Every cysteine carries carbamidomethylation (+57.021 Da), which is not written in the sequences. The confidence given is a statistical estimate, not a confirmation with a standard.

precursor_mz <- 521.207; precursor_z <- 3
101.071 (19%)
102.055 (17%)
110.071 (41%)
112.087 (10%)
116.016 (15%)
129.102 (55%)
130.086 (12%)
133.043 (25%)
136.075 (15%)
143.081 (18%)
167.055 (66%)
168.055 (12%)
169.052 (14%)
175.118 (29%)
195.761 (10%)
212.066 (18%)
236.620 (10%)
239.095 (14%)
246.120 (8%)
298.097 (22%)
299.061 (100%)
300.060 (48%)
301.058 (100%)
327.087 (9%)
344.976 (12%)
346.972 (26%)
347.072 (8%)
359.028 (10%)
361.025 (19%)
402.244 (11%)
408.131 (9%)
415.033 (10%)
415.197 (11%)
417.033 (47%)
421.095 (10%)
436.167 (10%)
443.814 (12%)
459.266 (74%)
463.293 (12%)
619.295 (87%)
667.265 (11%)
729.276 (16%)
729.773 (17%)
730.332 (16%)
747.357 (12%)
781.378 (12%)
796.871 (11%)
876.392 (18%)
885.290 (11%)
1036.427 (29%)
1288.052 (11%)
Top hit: NNCHCEQCGNLR (confidence 0.99)
Modified residues: only the fixed ones
Molecular formula: C57H92N24O22S3
Monoisotopic mass: 1560.5980 Da
Explained intensity: 35%
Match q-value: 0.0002
Fragment assignments: y1 175.118, y3 402.244, y4 459.266, y5 619.295, y6 747.357, y7 876.392, y8 1036.427, y10²⁺ 667.265, b6²⁺ 408.131, y6-NH3 730.332, b2-NH3 212.066, imm. Q 101.071, imm. E 102.055, imm. H 110.071, imm. R-NH3 112.087, imm. C(cam) 133.043

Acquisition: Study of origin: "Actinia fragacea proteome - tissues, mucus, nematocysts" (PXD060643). Sampled organism(s): Actinia fragacea. Enzyme used for proteolysis: trypsin. The spectra were recorded on Q Exactive HF.